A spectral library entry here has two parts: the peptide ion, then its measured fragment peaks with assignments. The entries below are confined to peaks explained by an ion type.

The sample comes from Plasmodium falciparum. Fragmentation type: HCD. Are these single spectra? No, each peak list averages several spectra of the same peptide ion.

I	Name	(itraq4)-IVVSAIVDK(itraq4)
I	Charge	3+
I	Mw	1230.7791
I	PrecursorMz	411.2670
#m/z	Abund	Ion
596.393	1316	b5-H2O
543.366	950	b4
525.355	2612	b4-H2O
505.314	2029	y3
456.333	2187	b3
428.338	478	a3
406.244	3357	y2
357.264	2807	b2
329.269	256	a2
291.216	9999	y1
274.189	214	y1-NH3
258.195	2253	b1
230.199	737	a1
145.109	2663	whole tag
$$$$
How sure: 0.99

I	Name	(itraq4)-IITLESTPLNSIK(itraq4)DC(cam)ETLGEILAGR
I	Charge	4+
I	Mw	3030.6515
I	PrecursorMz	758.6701
#m/z	Abund	Ion
1066.073	2040	y18^2 13C
1065.570	1224	y18^2
1017.047	788	y17^2
960.504	2978	y16^2
951.993	1345	y16-NH3^2
951.495	729	y16-H2O^2
929.542	1717	y9
903.477	1401	y15^2
884.522	2264	b7-H2O
859.964	1159	y14^2
828.495	2175	y8
803.423	2656	y13^2
801.483	1472	b6
783.474	3803	b6-H2O
715.405	9965	y7
714.453	7021	b5
658.389	2507	y6
587.363	826	internal-NSIK(itraq4)
585.410	2827	b4
567.399	5312	b4-H2O
557.415	983	a4
529.346	4980	y5
472.325	3318	b3
454.315	9999	b3-H2O
416.262	4585	y4
371.277	1716	b2
325.186	970	internal-PLN
303.177	1784	y3
258.194	1846	b1
230.198	810	a1
211.144	1124	internal-PL
183.149	2176	internal-PL-CO
175.119	1356	y1
158.092	872	y1-NH3
145.109	2182	whole tag
$$$$
How sure: 0.99

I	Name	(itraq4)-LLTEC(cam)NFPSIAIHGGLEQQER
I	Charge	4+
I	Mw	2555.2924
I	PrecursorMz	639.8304
#m/z	Abund	Ion
1166.594	1927	y10
1053.509	8139	y9
916.450	9999	y8
875.442	5190	b6
859.427	2358	y7
767.903	3911	y14^2
761.401	2434	b5
719.377	1825	y13^2
601.370	6371	b4
583.360	2032	b4-H2O
560.280	1955	y4
527.258	6493	y9^2
472.327	3274	b3
454.316	5073	b3-H2O
371.278	4541	b2
369.214	7934	internal-PSIA
298.176	4487	internal-PSI
280.165	2881	internal-PSI-H2O
275.081	1831	internal-C(cam)N
272.161	2549	internal-SIA
258.194	3994	b1
230.198	1409	a1
201.124	2228	internal-SI
185.092	4580	internal-PS
175.119	4755	y1
173.128	1512	internal-SI-CO
167.082	2107	internal-PS-H2O
158.093	1372	y1-NH3
157.097	2109	internal-PS-CO
145.108	4145	whole tag
133.043	3269	C(cam) immonium
110.071	9716	H immonium
$$$$
How sure: 0.99

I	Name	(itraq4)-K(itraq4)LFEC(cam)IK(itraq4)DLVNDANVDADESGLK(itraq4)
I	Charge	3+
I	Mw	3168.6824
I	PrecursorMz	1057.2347
#m/z	Abund	Ion
1262.639	1275	y11
1247.156	1010	b18^2
1154.124	1619	b16^2
1051.234	2459	p-H2O^3
1047.076	3011	b14^2
990.057	1197	b13^2
978.489	2395	y8
954.537	5360	b12^2
897.025	2324	b11^2
863.461	2812	y7
840.002	3302	b10^2
792.424	1003	y6
790.469	3822	b9^2
733.926	9999	b8^2
677.398	2803	y5
676.413	2018	b7^2
548.353	2594	y4
461.321	1714	y3
404.300	1199	y2
291.216	4378	y1
145.107	1293	whole tag
$$$$
How sure: 0.99

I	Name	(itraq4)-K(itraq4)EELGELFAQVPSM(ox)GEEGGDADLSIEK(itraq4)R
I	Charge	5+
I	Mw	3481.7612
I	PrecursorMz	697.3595
#m/z	Abund	Ion
1087.626	1644	b7
1075.625	668	y8
975.961	995	y17^2
974.542	2176	b6
943.962	850	y17-CH4SO^2
889.559	1360	y6
810.403	2396	y14^2
776.474	1156	y5
717.395	2868	b10^2
653.364	2863	b9^2
652.851	2189	y11^2
650.977	978	y17^3
617.851	4279	b8^2
544.316	9999	b7^2
538.315	1282	y8^2
487.774	7948	b6^2
447.315	1382	y2
445.283	1766	y6^2
423.254	730	b5^2
219.113	636	internal-FA
200.103	738	internal-AQ
187.070	839	internal-GE
185.091	1341	internal-PS
175.119	1166	y1
167.081	620	internal-PS-H2O
157.096	920	internal-PS-CO
101.070	609	Q immonium
$$$$
How sure: 0.99